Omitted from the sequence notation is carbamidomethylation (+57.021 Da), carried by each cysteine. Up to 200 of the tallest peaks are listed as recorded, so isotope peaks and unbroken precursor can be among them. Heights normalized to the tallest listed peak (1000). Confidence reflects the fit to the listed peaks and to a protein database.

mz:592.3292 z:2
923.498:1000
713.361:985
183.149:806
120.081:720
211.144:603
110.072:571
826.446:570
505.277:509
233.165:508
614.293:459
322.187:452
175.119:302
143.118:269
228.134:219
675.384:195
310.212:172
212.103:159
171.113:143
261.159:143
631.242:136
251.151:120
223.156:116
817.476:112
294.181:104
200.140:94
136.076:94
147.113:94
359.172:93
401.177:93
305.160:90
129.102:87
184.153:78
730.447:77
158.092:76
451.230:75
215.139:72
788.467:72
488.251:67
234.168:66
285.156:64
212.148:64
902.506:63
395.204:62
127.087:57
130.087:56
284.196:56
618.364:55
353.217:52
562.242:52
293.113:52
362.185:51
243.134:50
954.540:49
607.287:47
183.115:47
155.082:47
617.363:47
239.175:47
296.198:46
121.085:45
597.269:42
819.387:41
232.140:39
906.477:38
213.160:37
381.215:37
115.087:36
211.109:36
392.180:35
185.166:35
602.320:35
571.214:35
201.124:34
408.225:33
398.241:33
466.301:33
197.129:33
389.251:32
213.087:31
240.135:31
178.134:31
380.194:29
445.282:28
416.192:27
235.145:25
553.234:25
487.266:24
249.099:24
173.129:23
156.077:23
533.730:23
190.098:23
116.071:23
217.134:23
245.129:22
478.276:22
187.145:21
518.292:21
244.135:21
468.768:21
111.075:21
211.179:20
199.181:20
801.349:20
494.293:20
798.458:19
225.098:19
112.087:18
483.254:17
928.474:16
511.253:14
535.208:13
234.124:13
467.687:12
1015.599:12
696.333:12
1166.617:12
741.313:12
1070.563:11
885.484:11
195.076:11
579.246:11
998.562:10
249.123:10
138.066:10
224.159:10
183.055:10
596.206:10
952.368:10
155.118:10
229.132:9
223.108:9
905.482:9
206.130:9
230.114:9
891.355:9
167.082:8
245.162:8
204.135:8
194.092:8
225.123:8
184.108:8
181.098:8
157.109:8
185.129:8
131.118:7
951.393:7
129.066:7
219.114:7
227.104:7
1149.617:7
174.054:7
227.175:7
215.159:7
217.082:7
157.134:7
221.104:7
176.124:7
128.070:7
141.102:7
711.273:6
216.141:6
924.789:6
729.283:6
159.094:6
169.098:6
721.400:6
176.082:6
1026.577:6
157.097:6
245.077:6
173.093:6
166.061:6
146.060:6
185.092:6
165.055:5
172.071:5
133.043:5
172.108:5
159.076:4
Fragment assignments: y(1) at 175.119, y(2) at 322.187, y(3) at 451.230, y(4) at 614.293, y(5) at 713.361, y(6) at 826.446, y(7) at 923.498, y(8) at 1070.563, b(2) at 261.159, y(1)-H2O at 157.109, y(1)-NH3 at 158.092, y(2)-NH3 at 305.160, y(4)-NH3 at 597.269, y(5)-NH3 at 696.333, y(7)-H2O at 905.482, y(7)-NH3 at 906.477, a(2) at 233.165, internal PL-CO at 183.149, internal LV-CO at 185.166, internal PL at 211.144, internal LV at 213.160, internal FP-CO at 217.134, internal FP at 245.129, internal YE at 293.113, internal PLV at 310.212, internal VYE at 392.180, internal PLVYE at 602.320, imm(R-NH3) at 112.087, imm(F) at 120.081, imm(Y) at 136.076, imm(F)+i at 121.085, y(1)-NH3+i at 159.094, y(1)+i at 176.124, internal PL-CO+i at 184.153, internal PL+i at 212.148, a(2)+i at 234.168
Candidate: IFPLVYEFR
Chance of being right: 99%
Modified residues: none
Elemental formula: C60H86N12O13
Precursor mass error: +0.1 ppm
Explained intensity: 56%
Bond coverage: 8 of 8
Organism: Spodoptera frugiperda
Measured neutral mass: 1182.644 Da
Order not shown by the fragments: none

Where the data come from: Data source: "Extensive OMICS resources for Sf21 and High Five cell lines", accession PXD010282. The study covers Spodoptera frugiperda and Trichoplusia ni. Sample details: strain: Sf21; material: cells; extract: tryptic peptides, high pH reversed-phase prefractionated; method: MaxQuant Andromeda peak list, HCD FTMS. Digestion enzyme: trypsin. The software merged each recognised isotope cluster into one peak at charge 1.